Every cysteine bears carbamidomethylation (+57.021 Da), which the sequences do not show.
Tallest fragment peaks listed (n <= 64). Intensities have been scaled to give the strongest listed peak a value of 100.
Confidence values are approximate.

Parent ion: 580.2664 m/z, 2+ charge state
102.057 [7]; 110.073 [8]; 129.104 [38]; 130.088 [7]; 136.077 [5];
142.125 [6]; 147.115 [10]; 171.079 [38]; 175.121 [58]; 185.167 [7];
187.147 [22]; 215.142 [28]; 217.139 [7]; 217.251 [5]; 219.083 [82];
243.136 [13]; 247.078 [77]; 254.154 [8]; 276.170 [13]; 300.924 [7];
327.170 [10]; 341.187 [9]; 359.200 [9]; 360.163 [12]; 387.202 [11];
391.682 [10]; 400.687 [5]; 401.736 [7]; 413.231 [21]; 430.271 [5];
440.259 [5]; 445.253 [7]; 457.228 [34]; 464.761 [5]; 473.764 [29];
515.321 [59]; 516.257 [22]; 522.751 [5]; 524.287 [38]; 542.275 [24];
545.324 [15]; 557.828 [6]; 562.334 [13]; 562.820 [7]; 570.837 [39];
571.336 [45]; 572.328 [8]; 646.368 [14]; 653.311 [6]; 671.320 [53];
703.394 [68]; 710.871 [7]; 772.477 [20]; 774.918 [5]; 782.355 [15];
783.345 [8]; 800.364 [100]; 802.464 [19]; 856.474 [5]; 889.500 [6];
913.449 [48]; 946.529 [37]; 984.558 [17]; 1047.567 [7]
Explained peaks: 102.057 [Imm-E] | 110.073 [Imm-H] | 175.121 [y1] | 215.142 [internal-IE-CO] | 219.083 [a2] | 243.136 [internal-IE] | 247.078 [b2] | 276.170 [y2] | 360.163 [b3] | 391.682 [y6-H2O(2+)] | 400.687 [y6(2+)] | 413.231 [y3] | 457.228 [y7(2+)] | 522.751 [y8(2+)] | 542.275 [y4] | 653.311 [y5-H2O] | 671.320 [y5] | 782.355 [y6-H2O] | 800.364 [y6] | 913.449 [y7]
Call: DMIEEEHTR (prob. 0.99)
Precursor mass error: +17.8 ppm; Bond coverage: 8 of 8; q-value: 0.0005; Source protein: Alpha/beta hydrolase (RAK27_06910, A0AAW9JP28); Location: 188-196; Protein's organism: Carnobacterium maltaromaticum; Observed mass: 1158.518 Da; Residues the ladder does not order: none

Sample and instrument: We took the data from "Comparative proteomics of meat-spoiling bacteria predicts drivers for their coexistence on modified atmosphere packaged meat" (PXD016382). Sample details: material: bacterial cells; medium: meat simulation medium; time: exponential growth phase. The enzyme used for digestion was trypsin. Acquisition details: instrument Q Exactive HF-X, fragmentation HCD.